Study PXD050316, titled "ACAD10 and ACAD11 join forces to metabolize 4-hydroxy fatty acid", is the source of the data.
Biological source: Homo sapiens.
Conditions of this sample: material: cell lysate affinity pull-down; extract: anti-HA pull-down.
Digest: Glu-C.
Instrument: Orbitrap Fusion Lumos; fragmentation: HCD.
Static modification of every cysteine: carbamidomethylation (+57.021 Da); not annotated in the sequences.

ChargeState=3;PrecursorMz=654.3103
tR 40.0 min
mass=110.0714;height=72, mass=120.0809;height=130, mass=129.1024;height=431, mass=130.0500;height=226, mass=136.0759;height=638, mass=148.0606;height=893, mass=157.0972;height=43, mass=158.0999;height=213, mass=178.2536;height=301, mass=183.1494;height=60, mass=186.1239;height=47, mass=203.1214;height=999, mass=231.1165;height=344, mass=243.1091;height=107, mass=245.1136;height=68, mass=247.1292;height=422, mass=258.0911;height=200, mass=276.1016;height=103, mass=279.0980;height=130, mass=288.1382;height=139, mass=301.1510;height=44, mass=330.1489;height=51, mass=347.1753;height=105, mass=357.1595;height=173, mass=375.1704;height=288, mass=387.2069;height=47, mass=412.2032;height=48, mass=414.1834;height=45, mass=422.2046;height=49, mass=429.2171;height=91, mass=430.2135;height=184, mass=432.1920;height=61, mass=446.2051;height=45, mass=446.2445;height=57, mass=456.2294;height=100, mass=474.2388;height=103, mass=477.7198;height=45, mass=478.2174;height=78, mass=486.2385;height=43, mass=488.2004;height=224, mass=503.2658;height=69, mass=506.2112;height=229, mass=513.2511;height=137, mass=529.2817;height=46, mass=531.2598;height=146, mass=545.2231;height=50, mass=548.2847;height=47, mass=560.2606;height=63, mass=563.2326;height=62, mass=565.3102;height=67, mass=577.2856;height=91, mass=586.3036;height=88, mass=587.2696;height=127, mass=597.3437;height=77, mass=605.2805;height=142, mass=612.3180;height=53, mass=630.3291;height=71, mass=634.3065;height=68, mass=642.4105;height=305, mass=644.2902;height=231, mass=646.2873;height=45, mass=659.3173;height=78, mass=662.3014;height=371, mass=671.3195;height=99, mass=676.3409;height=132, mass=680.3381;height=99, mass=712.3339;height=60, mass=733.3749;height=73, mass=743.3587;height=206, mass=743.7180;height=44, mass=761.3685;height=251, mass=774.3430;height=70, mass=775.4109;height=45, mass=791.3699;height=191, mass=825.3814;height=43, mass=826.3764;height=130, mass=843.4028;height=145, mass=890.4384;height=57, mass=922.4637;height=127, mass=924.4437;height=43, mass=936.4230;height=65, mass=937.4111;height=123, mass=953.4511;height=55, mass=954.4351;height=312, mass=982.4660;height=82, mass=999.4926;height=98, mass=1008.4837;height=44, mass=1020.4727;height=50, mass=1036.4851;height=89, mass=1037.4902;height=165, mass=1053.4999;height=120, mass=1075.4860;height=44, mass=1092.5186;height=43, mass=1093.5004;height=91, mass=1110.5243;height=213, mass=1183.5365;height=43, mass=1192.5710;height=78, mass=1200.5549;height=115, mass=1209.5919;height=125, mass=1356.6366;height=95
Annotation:
y1 +E: 148.0606
y2 +V: 247.1292
y8: 922.4637
y9 +N[Deamidated]: 1037.4902
y10 +Y: 1200.5549
y12 +GV: 1356.6366
b2 +MV: 231.1165
b3 +G: 288.1382
b4 +S: 375.1704
b5 +M: 506.2112
b6 +V: 605.2805
b7 +G: 662.3014
b8 +V: 761.3685
y1-H2O: 130.0500
y9-NH3: 1020.4727
y10-NH3: 1183.5365
b4-H2O: 357.1595
b5-H2O: 488.2004
b6-H2O: 587.2696
b7-H2O: 644.2902
b8-H2O: 743.3587
a2: 203.1214
a4: 347.1753
a5: 478.2174
a6: 577.2856
a7: 634.3065
a8: 733.3749
VG-CO internal: 129.1024
VG internal: 157.0972
GK internal: 186.1239
NQ internal: 243.1091
GSM-H2O internal: 258.0911
GSM internal: 276.1016
YN[Deamidated] internal: 279.0980
N[Deamidated]GK internal: 301.1510
MVGV internal: 387.2069
immonium F: 120.0809
immonium Y: 136.0759
Top hit: MVGSMVGVYN[Deamidated]GKTFNQVE
Confidence: 0.98
Monoisotopic mass: 1959.9070 Da
Explained intensity: 59%
Organism: Homo sapiens
Measured neutral mass: 1959.909 Da
Order taken from the database: M1-V2, G11-Q16